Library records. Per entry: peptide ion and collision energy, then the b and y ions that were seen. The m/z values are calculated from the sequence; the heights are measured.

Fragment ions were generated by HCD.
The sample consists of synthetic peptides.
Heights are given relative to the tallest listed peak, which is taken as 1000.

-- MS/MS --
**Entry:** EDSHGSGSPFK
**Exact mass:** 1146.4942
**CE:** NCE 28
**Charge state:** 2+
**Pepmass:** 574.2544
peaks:
147.113(410) "y1" / 245.077(60) "b2" /
294.181(150) "y2" / 332.109(20) "b3" /
391.234(350) "y3" / 408.704(500) "y8^2" /
427.667(70) "b9^2" / 452.220(1000) "y9^2" /
469.168(200) "b4" / 478.266(50) "y4" /
501.202(10) "b10^2" / 509.733(260) "y10^2" /
526.189(90) "b5" / 535.287(100) "y5" /
613.221(50) "b6" / 622.320(180) "y6" /
670.243(40) "b7" / 679.341(960) "y7" /
757.275(280) "b8" / 816.400(130) "y8" /
854.328(30) "b9" / 903.432(90) "y9" /
1001.396(250) "b10" / 1018.459(20) "y10"

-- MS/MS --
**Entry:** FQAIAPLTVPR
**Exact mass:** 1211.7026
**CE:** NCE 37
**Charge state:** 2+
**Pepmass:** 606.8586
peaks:
175.119(40) "y1" / 272.172(230) "y2" /
276.134(1000) "b2" / 341.716(50) "y6^2" /
347.171(620) "b3" / 371.240(50) "y3" /
460.255(20) "b4" / 472.288(80) "y4" /
585.372(40) "y5" / 682.425(650) "y6" /
753.462(500) "y7" / 866.546(280) "y8" /
937.583(600) "y9"

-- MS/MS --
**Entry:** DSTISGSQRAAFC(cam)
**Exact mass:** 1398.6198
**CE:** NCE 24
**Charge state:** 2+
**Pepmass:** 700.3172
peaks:
179.048(590) "y1" / 203.066(20) "b2" /
304.114(240) "b3" / 326.117(630) "y2" /
397.154(40) "y3" / 417.198(130) "b4" /
468.191(50) "y4" / 492.222(30) "y9^2" /
502.244(20) "b10^2" / 504.230(100) "b5" /
537.762(50) "b11^2" / 548.764(90) "y10^2" /
561.251(10) "b6" / 599.288(70) "y11^2" /
611.297(50) "b12^2" / 624.292(90) "y5" /
648.284(10) "b7" / 752.351(70) "y6" /
839.383(120) "y7" / 896.404(430) "y8" /
932.443(60) "b9" / 983.436(1000) "y9" /
1003.480(100) "b10" / 1074.517(460) "b11" /
1096.520(100) "y10" / 1197.568(20) "y11" /
1221.586(270) "b12"

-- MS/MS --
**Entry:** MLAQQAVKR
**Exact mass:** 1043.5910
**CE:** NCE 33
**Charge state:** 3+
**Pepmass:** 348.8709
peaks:
175.119(700) "y1" / 201.645(10) "y3^2" /
237.163(30) "y4^2" / 245.132(60) "b2" /
301.193(30) "y5^2" / 303.214(320) "y2" /
316.169(20) "b3" / 365.222(50) "y6^2" /
400.741(220) "y7^2" / 402.282(360) "y3" /
457.283(50) "y8^2" / 473.319(770) "y4" /
601.378(1000) "y5" / 729.437(300) "y6" /
800.474(200) "y7"

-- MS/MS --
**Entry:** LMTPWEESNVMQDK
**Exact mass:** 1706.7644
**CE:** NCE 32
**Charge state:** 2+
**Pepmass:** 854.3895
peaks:
147.113(130) "y1" / 245.132(690) "b2" /
262.140(230) "y2" / 346.180(200) "b3" /
390.198(210) "y3" / 521.239(460) "y4" /
620.307(70) "y5" / 633.277(60) "y10^2" /
681.803(1000) "y11^2" / 732.327(310) "y12^2" /
734.350(120) "y6" / 821.382(380) "y7" /
950.425(450) "y8" / 1079.467(710) "y9" /
1265.547(360) "y10" / 1362.599(600) "y11" /
1463.647(110) "y12"

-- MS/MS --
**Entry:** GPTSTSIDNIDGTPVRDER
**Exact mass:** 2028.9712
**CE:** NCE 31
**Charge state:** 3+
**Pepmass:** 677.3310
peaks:
155.081(440) "b2" / 175.119(250) "y1" /
256.129(330) "b3" / 304.162(960) "y2" /
343.161(110) "b4" / 386.209(40) "y6^2" /
465.244(1000) "y8^2" / 522.757(220) "y9^2" /
579.299(60) "y10^2" / 636.321(520) "y11^2" /
693.834(480) "y12^2" / 750.376(260) "y13^2" /
793.892(630) "y14^2" / 844.416(620) "y15^2" /
887.932(760) "y16^2" / 929.480(290) "y8" /
938.456(520) "y17^2" / 1044.507(80) "y9"